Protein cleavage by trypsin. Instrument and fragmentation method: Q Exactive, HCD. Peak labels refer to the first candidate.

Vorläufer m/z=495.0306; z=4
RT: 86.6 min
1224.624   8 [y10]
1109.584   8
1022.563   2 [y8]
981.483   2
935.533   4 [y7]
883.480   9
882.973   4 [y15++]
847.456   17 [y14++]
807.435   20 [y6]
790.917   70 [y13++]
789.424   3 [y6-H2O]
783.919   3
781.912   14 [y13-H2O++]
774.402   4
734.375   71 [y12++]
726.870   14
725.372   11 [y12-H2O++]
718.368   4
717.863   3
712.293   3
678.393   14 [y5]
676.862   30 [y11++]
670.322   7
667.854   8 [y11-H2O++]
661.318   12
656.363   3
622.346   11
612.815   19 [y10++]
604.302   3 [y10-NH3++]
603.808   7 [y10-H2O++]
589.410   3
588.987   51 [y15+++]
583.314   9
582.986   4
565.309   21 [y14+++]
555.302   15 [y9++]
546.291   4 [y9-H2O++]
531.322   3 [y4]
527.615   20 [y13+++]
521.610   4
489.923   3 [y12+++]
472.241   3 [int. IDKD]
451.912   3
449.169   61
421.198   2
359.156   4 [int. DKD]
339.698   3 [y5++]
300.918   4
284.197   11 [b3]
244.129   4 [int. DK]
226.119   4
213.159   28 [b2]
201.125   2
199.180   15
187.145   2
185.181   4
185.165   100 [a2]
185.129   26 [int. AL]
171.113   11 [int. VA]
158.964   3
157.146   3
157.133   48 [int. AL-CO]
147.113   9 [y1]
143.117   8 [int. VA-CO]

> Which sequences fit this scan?
LVALIDKDSSKEFRVEK, probability 0.99

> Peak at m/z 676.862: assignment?
The peak at m/z 676.862 is y11++: the last 11 residues (KDSSKEFRVEK), charge 2+.

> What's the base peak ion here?
The identity of the m/z 185.165 peak is a2: the first 2 residues (LV), charge 1+, minus CO.

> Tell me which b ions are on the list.
b2 and b3.